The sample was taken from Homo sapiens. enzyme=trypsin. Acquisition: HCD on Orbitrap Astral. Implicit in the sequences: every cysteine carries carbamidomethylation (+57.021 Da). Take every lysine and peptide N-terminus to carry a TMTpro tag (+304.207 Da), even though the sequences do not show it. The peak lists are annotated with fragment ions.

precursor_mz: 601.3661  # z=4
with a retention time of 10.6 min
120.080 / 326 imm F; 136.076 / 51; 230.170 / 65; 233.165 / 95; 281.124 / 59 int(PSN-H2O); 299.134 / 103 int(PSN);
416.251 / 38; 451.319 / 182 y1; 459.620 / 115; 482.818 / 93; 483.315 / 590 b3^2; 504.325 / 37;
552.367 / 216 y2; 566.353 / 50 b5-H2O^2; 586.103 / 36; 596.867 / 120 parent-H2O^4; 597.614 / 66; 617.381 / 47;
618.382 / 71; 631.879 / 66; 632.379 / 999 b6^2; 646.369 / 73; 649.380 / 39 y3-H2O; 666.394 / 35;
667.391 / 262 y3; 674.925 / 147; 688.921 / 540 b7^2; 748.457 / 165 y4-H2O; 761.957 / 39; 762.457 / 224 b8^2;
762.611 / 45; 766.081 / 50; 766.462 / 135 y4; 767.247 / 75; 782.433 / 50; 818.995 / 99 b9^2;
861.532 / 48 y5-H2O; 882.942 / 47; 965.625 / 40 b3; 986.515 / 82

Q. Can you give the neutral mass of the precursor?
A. Neutral mass: 2401.435 Da; formula: (m/z − 1.00728) × 4.

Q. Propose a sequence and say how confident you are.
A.
  DLKPSNIFLVDTK - 0.99

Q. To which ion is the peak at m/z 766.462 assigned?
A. The peak at m/z 766.462 is y4: the last 4 residues (VDTK), charge 1+.

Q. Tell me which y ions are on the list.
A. y1, y2, y3 and y4.

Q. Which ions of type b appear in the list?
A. b3, b6, b7, b8 and b9.